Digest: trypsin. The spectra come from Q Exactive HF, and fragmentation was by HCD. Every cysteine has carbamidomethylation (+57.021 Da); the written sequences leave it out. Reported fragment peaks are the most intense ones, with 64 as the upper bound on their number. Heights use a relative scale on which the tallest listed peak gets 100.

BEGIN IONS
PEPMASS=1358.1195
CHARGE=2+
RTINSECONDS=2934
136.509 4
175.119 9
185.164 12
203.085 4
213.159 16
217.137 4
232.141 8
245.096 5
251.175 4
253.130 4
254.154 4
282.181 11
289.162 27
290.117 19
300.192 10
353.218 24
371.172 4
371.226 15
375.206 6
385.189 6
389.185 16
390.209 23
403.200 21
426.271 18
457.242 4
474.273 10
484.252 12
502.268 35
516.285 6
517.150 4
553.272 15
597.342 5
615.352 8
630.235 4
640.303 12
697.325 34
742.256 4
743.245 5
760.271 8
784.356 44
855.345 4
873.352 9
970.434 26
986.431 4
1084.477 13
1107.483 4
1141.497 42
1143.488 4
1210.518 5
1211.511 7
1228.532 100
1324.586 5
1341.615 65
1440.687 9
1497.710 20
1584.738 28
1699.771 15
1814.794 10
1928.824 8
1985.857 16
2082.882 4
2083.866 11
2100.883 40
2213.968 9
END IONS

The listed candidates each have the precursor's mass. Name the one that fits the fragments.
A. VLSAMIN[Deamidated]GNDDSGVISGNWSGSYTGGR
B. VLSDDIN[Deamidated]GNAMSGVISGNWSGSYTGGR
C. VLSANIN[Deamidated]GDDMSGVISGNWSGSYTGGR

Option A: VLSAMIN[Deamidated]GNDDSGVISGNWSGSYTGGR. Ion types: b and y; matched: 28 for A, 18 for B and 19 for C.

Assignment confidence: secure
Peak assignments: {"y1": 175.119, "a2": 185.164, "int. AM": 203.085, "b2": 213.159, "y2": 232.141, "b3-H2O": 282.181, "y3": 289.162, "int. SAM": 290.117, "b3": 300.192, "b4-H2O": 353.218, "b4": 371.226, "y4": 390.209, "int. LSAM": 403.200, "a5": 474.273, "b5": 502.268, "y5": 553.272, "b6-H2O": 597.342, "b6": 615.352, "y6": 640.303, "y7": 697.325, "y8": 784.356, "y9": 970.434, "y10": 1084.477, "y22^2": 1107.483, "y11": 1141.497, "y12-H2O": 1210.518, "y12-NH3": 1211.511, "y12": 1228.532, "y13-NH3": 1324.586, "y13": 1341.615, "y14": 1440.687, "y15": 1497.710, "y16": 1584.738, "y17": 1699.771, "y18": 1814.794, "y19": 1928.824, "y20": 1985.857, "y21-H2O": 2082.882, "y21-NH3": 2083.866, "y21": 2100.883, "y22": 2213.968}